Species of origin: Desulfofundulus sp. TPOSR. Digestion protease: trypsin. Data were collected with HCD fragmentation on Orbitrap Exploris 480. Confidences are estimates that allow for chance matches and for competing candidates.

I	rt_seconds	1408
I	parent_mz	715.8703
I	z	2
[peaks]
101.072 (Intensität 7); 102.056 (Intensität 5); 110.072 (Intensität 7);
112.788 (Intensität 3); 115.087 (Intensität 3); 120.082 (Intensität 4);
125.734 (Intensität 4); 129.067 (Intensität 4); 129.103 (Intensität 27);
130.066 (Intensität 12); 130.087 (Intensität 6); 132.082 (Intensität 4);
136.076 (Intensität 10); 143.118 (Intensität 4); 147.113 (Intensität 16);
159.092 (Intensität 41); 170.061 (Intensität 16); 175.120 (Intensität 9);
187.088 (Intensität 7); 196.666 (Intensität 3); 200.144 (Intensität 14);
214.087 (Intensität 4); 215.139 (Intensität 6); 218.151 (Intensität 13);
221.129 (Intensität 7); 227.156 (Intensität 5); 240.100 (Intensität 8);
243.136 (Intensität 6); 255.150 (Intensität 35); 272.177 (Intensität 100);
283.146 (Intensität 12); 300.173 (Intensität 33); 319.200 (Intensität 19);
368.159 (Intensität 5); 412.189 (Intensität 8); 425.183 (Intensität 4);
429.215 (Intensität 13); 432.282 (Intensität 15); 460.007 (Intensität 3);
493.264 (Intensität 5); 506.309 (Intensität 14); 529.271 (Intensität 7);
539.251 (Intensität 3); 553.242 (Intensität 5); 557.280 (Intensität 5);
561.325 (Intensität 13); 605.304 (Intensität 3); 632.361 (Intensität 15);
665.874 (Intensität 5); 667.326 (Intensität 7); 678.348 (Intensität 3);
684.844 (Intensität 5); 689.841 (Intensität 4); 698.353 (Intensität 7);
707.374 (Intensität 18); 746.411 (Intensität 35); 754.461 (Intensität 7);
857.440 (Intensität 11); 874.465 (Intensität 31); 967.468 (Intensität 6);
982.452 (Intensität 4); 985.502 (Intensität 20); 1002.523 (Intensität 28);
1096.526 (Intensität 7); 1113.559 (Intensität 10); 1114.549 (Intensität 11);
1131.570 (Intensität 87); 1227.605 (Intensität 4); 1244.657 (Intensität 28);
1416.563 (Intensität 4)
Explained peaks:
- 147.113: y_1 +K
- 218.151: y_2 +A
- 319.200: y_3 +T
- 432.282: y_4 +L
- 561.325: y_5 +E
- 632.361: y_6 +A
- 746.411: y_7 +N
- 874.465: y_8 +Q
- 1002.523: y_9 +Q
- 1131.570: y_10 +E
- 1244.657: y_11 +L
- 300.173: b_2 +WL
- 429.215: b_3 +E
- 557.280: b_4 +Q
- 129.103: y_1-H2O
- 130.087: y_1-NH3
- 857.440: y_8-NH3
- 985.502: y_9-NH3
- 1113.559: y_10-H2O
- 1114.549: y_10-NH3
- 1227.605: y_11-NH3
- 667.326: b_5-H2O
- 272.177: a_2
- 215.139: internal LT
- 243.136: internal LE
- 101.072: Imm-Q
- 102.056: Imm-E
- 159.092: Imm-W
Top hit: WLEQQNAELTAK [almost certain]
Bond coverage: 11 of 11
Protein: Transposase (SAMN02745219_01524, A0A1M6FRJ3)
Location: 45-56